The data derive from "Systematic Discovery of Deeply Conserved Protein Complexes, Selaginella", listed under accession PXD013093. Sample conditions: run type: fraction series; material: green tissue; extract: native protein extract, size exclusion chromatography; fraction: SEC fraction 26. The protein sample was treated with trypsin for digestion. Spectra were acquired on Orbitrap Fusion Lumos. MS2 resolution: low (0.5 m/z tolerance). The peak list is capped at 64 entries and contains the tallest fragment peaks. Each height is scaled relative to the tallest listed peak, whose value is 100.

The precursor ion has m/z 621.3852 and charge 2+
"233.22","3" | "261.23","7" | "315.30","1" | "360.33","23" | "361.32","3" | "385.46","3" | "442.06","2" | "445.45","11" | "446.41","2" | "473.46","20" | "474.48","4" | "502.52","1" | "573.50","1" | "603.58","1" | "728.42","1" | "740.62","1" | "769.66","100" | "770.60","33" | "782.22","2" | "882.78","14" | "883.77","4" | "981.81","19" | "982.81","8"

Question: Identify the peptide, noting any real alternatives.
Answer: IFVIPVADVIR
ID confidence: secure, 99%

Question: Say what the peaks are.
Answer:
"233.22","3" a2 | "261.23","7" b2 | "315.30","1" unknown | "360.33","23" b3 | "361.32","3" b3 isotope | "385.46","3" y7^2+ | "442.06","2" y8^2+ | "445.45","11" a4 | "446.41","2" unknown | "473.46","20" b4 | "474.48","4" b4 isotope | "502.52","1" y4 | "573.50","1" unknown | "603.58","1" unknown | "728.42","1" unknown | "740.62","1" b7 | "769.66","100" y7 | "770.60","33" y7 isotope | "782.22","2" unknown | "882.78","14" y8 | "883.77","4" y8 isotope | "981.81","19" y9 | "982.81","8" y9 isotope

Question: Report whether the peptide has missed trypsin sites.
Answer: Zero missed sites.

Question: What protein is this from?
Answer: PII protein (SELMODRAFT_77410, D8QS61), residues 69 to 79 (not unique: other genes encoding it, 1).